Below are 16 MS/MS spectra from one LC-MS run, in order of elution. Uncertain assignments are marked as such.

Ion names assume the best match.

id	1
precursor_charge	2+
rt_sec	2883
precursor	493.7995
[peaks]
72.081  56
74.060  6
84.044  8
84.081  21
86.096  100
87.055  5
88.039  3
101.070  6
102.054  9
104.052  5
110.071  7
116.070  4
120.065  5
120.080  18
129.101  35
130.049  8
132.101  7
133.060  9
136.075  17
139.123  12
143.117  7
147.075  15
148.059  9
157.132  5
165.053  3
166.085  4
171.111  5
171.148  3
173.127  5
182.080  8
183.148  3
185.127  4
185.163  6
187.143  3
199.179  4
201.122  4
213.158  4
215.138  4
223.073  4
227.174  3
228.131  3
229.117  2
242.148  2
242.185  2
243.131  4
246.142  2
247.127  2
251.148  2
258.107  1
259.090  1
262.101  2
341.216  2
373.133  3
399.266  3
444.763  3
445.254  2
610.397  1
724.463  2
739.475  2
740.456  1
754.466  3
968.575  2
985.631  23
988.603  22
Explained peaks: -
ID: no reliable match

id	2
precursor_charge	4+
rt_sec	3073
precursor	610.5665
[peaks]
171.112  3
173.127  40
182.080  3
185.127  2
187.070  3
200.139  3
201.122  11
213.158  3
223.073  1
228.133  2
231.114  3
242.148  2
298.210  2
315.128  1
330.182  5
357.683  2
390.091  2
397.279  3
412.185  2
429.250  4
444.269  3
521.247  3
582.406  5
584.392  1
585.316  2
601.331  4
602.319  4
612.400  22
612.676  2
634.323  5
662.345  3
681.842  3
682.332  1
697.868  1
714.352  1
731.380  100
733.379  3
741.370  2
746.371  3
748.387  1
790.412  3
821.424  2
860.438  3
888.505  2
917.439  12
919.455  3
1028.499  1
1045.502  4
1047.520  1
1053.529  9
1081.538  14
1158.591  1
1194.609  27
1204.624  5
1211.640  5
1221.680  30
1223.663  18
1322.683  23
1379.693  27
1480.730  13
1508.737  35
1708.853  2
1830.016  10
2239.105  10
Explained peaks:
521.247	y4
634.323	y5 +L
731.380	y6 +P
860.438	y7 +E
917.439	y8 +G
1045.502	y9 +Q
1158.591	y10 +L
2239.105	y20
201.122	b2 +SI
697.868	b13^2
790.412	b15^2 +QG
1708.853	b16 +E
714.352	y6-NH3
357.683	y6-NH3^2
173.127	a2
315.128	internal-QGE
585.316	internal-PLRSM
ID: SIPSSAHKVNPYLQGEPLRSMQ
Confidence: 0.90
Protein match: Neuroendocrine protein 7B2 (sbt-1, Q9XTY3)

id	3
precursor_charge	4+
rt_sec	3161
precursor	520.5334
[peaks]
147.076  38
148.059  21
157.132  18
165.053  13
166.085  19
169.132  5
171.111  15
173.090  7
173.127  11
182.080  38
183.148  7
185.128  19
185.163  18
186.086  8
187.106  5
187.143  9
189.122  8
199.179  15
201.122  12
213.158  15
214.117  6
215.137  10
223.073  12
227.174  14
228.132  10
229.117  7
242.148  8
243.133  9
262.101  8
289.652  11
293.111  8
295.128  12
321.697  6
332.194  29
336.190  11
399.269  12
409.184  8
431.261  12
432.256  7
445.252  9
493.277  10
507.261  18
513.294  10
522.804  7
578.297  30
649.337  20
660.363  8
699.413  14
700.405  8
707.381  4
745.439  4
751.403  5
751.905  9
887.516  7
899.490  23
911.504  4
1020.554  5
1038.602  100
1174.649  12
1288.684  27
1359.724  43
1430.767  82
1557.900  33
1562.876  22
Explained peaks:
189.122	y2 +AV
432.256	y4 +SR
321.697	y6^2 +PL
699.413	y7 +G
899.490	y9 +AE
1174.649	y11 +FK
1288.684	y12 +N
1359.724	y13 +A
1430.767	y14 +A
751.403	y15^2 +A
507.261	b5
578.297	b6 +A
289.652	b6^2
649.337	b7 +A
171.111	y2-H2O
707.381	y14-NH3^2
214.117	internal-AAA
242.148	internal-LGA
ID: HLGAQAAAANFKAEGPLSRAV
Confidence: 0.99
Protein match: Uncharacterized protein (daf-28, Q9NEK7)

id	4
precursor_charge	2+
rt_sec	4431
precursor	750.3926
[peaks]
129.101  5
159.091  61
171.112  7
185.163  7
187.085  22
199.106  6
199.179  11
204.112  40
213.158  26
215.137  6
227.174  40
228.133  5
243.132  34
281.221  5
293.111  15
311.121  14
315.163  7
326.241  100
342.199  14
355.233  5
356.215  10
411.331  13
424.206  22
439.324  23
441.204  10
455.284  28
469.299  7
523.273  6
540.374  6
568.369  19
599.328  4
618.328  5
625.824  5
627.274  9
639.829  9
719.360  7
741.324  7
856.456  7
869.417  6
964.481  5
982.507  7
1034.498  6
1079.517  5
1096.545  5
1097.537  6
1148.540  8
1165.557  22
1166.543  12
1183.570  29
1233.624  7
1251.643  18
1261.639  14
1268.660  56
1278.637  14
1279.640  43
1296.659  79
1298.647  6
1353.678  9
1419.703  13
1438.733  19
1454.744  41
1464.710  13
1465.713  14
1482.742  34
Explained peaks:
204.112	y1 +W-[Amidated]
199.106	b2 +TP
441.204	b4 +QN
627.274	b5 +W
741.324	b6 +N
869.417	b7 +K
982.507	b8 +L
1096.545	b9 +N
1183.570	b10 +S
1296.659	b11 +L
856.456	y7-NH3
964.481	b8-H2O
1079.517	b9-NH3
1165.557	b10-H2O
1166.543	b10-NH3
1278.637	b11-H2O
1279.640	b11-NH3
639.829	b11-H2O^2
171.112	a2
1268.660	a11
315.163	internal-LNS
159.091	imm W
ID: TPQNWNKLNSLW-[Amidated]
Confidence: 0.99
Protein match: Neuropeptide-like protein 38 (mihp-1, G3MU46)

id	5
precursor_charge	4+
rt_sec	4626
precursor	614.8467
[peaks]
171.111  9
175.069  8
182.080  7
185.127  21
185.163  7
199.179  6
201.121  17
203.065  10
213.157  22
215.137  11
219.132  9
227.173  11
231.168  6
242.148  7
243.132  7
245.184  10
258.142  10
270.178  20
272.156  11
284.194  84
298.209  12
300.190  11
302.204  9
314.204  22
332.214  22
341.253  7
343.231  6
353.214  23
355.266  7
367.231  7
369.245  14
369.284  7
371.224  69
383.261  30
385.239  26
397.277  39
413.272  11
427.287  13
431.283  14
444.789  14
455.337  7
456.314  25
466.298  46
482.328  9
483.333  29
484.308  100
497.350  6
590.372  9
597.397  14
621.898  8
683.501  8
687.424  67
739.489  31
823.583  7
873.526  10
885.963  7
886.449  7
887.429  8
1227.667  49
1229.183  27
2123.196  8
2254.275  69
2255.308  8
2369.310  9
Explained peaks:
590.372	y5
687.424	y6 +P
873.526	y8 +SV
621.898	y11^2 +LKK
2254.275	y20
2369.310	y21 +D
203.065	b2 +SD
385.239	y7-NH3^2
2123.196	y19-H2O
175.069	a2
ID: SDLEEHYAGVLLKKSVPGVLRF-[Amidated]
Confidence: 0.90
Protein match: FMRFamide-like neuropeptide 18 (flp-18, Q9N4V0)

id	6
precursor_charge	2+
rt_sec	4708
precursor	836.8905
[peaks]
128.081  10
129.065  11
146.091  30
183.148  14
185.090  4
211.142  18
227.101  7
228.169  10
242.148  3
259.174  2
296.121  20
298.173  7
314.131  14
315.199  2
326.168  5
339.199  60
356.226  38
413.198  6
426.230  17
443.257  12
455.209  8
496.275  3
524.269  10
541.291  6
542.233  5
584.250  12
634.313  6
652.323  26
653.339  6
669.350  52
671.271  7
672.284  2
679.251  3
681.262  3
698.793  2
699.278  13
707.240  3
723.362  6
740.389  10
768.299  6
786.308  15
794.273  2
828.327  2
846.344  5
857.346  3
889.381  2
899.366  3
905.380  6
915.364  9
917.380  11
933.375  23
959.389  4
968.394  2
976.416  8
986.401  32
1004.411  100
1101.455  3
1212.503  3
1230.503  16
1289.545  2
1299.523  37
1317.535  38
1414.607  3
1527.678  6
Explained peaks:
146.091	y1 +Q-[Amidated]
259.174	y2 +L
356.226	y3 +P
443.257	y4 +S
669.350	y6 +PE
740.389	y7 +A
185.090	b2 +SP
298.173	b3 +L
413.198	b4 +D
786.308	b7 +EED
933.375	b8 +F
1004.411	b9 +A
1101.455	b10 +P
1230.503	b11 +E
1317.535	b12 +S
1527.678	b14 +PL
128.081	y1-H2O
129.065	y1-NH3
242.148	y2-NH3
339.199	y3-NH3
426.230	y4-NH3
652.323	y6-NH3
723.362	y7-NH3
768.299	b7-H2O
915.364	b8-H2O
986.401	b9-H2O
1212.503	b11-H2O
1299.523	b12-H2O
905.380	a8
976.416	a9
1289.545	a12
183.148	internal-PL-CO
211.142	internal-PL
227.101	internal-PE
296.121	internal-PES-H2O
314.131	internal-PES
326.168	internal-PLD
455.209	internal-PLDE
524.269	internal-PESPL
584.250	internal-PLDEE
699.278	internal-PLDEED
ID: SPLDEEDFAPESPLQ-[Amidated]
Confidence: 0.99
Protein match: FMRFamide-like neuropeptides 11 (flp-11, Q21156)

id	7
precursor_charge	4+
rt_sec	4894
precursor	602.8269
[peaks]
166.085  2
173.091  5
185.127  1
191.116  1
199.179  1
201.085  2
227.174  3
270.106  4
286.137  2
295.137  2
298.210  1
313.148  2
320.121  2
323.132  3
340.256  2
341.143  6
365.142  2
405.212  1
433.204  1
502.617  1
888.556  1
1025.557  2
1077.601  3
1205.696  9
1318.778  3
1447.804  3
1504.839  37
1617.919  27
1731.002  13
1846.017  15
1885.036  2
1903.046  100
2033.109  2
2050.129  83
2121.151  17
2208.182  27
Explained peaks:
1077.601	y10
1205.696	y11 +K
1318.778	y12 +L
1447.804	y13 +E
1504.839	y14 +G
1617.919	y15 +I
1731.002	y16 +I
1846.017	y17 +D
1903.046	y18 +G
2050.129	y19 +F
1025.557	y19^2
2121.151	y20 +A
2208.182	y21 +S
201.085	b2 +EA
1885.036	y18-H2O
2033.109	y19-NH3
270.106	b3-H2O
341.143	b4-H2O
173.091	a2
199.179	internal-II-CO
227.174	internal-II
286.137	internal-GDI
320.121	internal-FGD
433.204	internal-FGDI
ID: EASAFGDIIGELKGKGLGGRMRF-[Amidated]
Confidence: 0.99
Protein match: FMRFamide-like neuropeptides 27 (flp-27, Q18184)

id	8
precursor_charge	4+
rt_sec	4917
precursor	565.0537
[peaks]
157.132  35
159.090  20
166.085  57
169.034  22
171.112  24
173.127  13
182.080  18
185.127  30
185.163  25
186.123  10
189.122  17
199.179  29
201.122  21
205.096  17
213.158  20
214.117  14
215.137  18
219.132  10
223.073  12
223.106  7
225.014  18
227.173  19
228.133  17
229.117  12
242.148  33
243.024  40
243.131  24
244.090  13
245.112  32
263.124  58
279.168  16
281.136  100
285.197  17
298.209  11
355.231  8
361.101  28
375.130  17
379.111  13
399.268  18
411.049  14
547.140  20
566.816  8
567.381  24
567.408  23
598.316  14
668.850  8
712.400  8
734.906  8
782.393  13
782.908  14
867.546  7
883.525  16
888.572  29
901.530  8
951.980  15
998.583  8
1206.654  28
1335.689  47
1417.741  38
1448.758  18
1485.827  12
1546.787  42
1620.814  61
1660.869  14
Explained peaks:
712.400	y6
1417.741	y12
1546.787	y13 +E
951.980	y17^2
242.148	b2 +IQ
355.231	b3 +I
598.316	b6 +AGD
ID: IQIAGDLEDLAMKFKKPENP
Confidence: 0.90
Protein match: Putative phospholipase B-like 1 (Y37D8A.2, Q9XWV2)

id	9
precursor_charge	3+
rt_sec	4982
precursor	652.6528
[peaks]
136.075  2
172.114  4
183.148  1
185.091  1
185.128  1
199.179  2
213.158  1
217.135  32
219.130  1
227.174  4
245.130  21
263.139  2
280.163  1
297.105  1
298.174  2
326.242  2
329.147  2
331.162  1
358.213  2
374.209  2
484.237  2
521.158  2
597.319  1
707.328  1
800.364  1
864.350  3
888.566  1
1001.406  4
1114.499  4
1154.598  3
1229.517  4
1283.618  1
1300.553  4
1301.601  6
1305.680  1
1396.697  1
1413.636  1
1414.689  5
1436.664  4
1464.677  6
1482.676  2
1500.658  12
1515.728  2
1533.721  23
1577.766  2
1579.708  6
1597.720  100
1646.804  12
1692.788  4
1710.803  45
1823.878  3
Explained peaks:
245.130	b2 +FP
1229.517	b11
1413.636	b13 +LA
1500.658	b14 +S
1597.720	b15 +P
1710.803	b16 +L
1823.878	b17 +L
597.319	y6-NH3
1482.676	b14-H2O
1579.708	b15-H2O
1692.788	b16-H2O
217.135	a2
185.091	internal-SP
185.128	internal-AL
199.179	internal-LL-CO
227.174	internal-LL
298.174	internal-SPL
ID: FPFDCQFCAVALASPLLN
Confidence: 0.55

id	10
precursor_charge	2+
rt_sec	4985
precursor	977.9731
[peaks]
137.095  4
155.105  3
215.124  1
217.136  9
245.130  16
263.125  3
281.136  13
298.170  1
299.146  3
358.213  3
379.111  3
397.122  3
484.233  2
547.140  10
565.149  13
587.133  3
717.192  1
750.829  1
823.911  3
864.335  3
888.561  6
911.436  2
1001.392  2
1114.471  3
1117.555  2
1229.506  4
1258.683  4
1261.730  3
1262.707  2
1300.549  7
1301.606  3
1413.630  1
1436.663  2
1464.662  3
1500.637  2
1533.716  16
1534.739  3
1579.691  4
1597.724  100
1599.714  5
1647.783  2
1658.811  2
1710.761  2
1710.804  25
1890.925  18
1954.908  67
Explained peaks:
864.335	y6
1001.392	y7 +H
1114.471	y8 +L
1229.506	y9 +D
1300.549	y10 +A
1413.630	y11 +L
1500.637	y12 +S
750.829	y12^2
1597.724	y13 +P
1710.804	y14 +L
245.130	b2 +MI
358.213	b3 +L
1658.811	b14
911.436	b15^2 +Y
1436.663	y12-CH4SO
1533.716	y13-CH4SO
1579.691	y13-H2O
217.136	a2
1954.908	precursor
298.170	internal-LPS
484.233	internal-PSLAD
ID: MILPSLADLHRYTM[Oxidation]YD
Confidence: 0.90
Protein match: Neuropeptide-like protein 7 (nlp-7, Q19569)

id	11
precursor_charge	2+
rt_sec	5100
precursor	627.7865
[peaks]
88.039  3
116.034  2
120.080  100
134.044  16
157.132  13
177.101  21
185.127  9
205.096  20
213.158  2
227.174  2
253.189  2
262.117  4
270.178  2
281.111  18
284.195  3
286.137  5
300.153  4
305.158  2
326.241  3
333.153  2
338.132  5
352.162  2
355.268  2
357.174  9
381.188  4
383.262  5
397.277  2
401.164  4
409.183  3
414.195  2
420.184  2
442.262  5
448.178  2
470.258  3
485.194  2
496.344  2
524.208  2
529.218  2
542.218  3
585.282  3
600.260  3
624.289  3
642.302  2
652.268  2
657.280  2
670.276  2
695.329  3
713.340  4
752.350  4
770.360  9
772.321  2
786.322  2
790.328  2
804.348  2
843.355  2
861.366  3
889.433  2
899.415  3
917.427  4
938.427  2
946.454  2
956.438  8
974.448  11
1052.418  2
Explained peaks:
134.044	y1 +D
281.111	y2 +F
338.132	y3 +G
485.194	y4 +F
542.218	y5 +G
670.276	y7 +GA
185.127	b2 +AL
300.153	b3 +D
357.174	b4 +G
470.258	b5 +L
585.282	b6 +D
642.302	b7 +G
713.340	b8 +A
770.360	b9 +G
917.427	b10 +F
974.448	b11 +G
116.034	y1-H2O
524.208	y5-H2O
652.268	y7-H2O
1052.418	y11-H2O
624.289	b7-H2O
695.329	b8-H2O
752.350	b9-H2O
899.415	b10-H2O
956.438	b11-H2O
157.132	a2
442.262	a5
889.433	a10
946.454	a11
177.101	internal-GF-CO
205.096	internal-GF
262.117	internal-GFG
286.137	internal-LDG
333.153	internal-GAGF
352.162	internal-FGF
401.164	internal-DGLD
409.183	internal-GFGF
88.039	imm D
120.080	imm F
ID: ALDGLDGAGFGFD
Confidence: 0.99
Protein match: Neuropeptide-Like Protein (nlp-14, Q18915)

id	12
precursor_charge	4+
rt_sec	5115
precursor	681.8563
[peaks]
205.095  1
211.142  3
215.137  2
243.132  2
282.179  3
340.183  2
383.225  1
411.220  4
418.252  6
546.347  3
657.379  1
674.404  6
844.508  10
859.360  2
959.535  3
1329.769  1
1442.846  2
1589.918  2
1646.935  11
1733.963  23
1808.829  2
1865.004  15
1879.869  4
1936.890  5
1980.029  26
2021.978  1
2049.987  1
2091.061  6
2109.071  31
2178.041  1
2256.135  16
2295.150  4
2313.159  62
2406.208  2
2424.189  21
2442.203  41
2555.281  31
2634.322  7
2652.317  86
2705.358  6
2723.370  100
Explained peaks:
282.179	b3 +APL
411.220	b4 +E
1879.869	b17
1936.890	b18 +G
2049.987	b19 +I
2178.041	b20 +Q
383.225	a4
2021.978	a19
ID: APLEGFEDMSGFLRTIDGIQKPRF
Confidence: 0.90
Protein match: FMRF-Like Peptide (flp-33, Q86G91)

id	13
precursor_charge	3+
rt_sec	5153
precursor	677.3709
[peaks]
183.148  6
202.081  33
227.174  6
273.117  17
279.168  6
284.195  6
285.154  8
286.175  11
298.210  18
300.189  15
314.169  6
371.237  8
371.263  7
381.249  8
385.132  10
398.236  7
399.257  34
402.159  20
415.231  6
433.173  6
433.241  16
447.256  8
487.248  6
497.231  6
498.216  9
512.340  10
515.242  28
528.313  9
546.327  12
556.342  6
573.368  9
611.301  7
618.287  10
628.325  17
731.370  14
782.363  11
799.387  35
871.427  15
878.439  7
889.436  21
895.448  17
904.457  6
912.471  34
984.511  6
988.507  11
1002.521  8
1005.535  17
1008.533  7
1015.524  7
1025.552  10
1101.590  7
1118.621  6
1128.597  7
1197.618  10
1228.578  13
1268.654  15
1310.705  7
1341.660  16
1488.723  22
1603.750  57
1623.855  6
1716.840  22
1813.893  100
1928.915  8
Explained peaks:
573.368	y6
1005.535	y10
1118.621	y11 +I
202.081	b2 +SN
273.117	b3 +A
402.159	b4 +E
515.242	b5 +L
628.325	b6 +I
799.387	b8 +NG
912.471	b9 +L
1025.552	b10 +I
556.342	y6-NH3
988.507	y10-NH3
1101.590	y11-NH3
385.132	b4-NH3
497.231	b5-H2O
498.216	b5-NH3
611.301	b6-NH3
782.363	b8-NH3
895.448	b9-NH3
1008.533	b10-NH3
487.248	a5
284.195	internal-GLI
285.154	internal-ING
314.169	internal-AEL
398.236	internal-LING
433.173	internal-IGM[Oxidation]D
ID: SNAELINGLIGM[Oxidation]DLGKLSAV-[Amidated]
Confidence: 0.90
Protein match: Pigment dispersing factor homolog pdf-1 (pdf-1, G8JYC6)

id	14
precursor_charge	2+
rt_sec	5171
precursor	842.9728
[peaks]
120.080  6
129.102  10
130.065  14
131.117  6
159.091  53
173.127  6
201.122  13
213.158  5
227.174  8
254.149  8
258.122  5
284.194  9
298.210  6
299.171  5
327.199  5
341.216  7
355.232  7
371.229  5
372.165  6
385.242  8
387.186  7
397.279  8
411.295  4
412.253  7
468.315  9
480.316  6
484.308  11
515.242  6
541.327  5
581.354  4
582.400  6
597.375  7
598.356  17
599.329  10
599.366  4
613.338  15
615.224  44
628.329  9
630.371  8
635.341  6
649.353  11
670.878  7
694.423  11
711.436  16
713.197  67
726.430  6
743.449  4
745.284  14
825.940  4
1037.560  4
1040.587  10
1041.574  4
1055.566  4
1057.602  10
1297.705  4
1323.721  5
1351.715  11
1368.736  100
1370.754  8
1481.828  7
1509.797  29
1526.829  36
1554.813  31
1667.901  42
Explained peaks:
131.117	y1 +L-[Amidated]
630.371	y5
743.449	y6 +L
1057.602	y9 +NSL
201.122	b2 +VT
387.186	b4 +AD
515.242	b5 +Q
628.329	b6 +I
1055.566	b10
1297.705	b12 +KN
649.353	b12^2
1368.736	b13 +A
1554.813	b14 +W
613.338	y5-NH3
726.430	y6-NH3
1040.587	y9-NH3
254.149	b3-H2O
1037.560	b10-H2O
1351.715	b13-NH3
173.127	a2
1526.829	a14
372.165	internal-NAW
159.091	imm W
ID: VTADQINSLLKNAWL-[Amidated]
Confidence: 0.99
Protein match: Neuropeptide-Like Protein (CELE_F26G1.15, A0A1D3PD96)

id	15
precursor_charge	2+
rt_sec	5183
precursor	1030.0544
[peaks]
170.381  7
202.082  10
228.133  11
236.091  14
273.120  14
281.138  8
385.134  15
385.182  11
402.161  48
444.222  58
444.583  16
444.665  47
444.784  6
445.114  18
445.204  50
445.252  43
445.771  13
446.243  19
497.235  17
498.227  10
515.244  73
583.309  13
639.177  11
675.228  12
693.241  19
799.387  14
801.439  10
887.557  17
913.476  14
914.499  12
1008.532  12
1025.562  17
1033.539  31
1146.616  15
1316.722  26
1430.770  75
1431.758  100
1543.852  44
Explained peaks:
1431.758	y14
202.082	b2 +SN
273.120	b3 +A
402.161	b4 +E
515.244	b5 +L
799.387	b8 +ING
1025.562	b10 +LL
385.134	b4-NH3
497.235	b5-H2O
1008.532	b10-NH3
ID: SNAELINGLLSMNLNKLSGA
Confidence: 0.90
Protein match: Pigment dispersing factor homolog pdf-1 (pdf-1, G8JYC6)

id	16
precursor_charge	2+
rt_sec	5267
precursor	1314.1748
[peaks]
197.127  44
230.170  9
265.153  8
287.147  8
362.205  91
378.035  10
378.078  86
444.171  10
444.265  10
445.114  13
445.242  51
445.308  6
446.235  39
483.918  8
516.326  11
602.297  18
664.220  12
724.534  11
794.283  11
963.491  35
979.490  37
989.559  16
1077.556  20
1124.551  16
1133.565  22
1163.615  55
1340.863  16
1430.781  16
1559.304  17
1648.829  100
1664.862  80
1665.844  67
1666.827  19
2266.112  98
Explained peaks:
265.153	y2 +VF
362.205	y3 +P
979.490	y8
516.326	b4
989.559	b9
1163.615	b11 +SS
1430.781	b14 +PGL
1648.829	b16 +SM
2266.112	b21
1133.565	b21^2
1124.551	b21-H2O^2
197.127	internal-VP
ID: FLRVPSAFASSPGLSMPPYM[Oxidation]IPVF
Confidence: 0.75
Also possible: FLRVPSAFASSPGLSM[Oxidation]PPYMIPVF (confidence 0.10)
Protein match: Lipase_GDSL domain-containing protein (CELE_F13H8.11, Q95QL1)

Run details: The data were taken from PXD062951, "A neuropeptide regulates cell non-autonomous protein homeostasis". Derived from Caenorhabditis elegans. Recorded for this sample: material: whole worms (adult hermaphrodites); time: day 2 of adulthood; medium: liquid culture with E. coli OP50; extract: methanol/water/acetic acid peptide extract, delipidated, size-excluded, C18 desalted. These are peptides measured without any protease digest. The instrument was Q Exactive.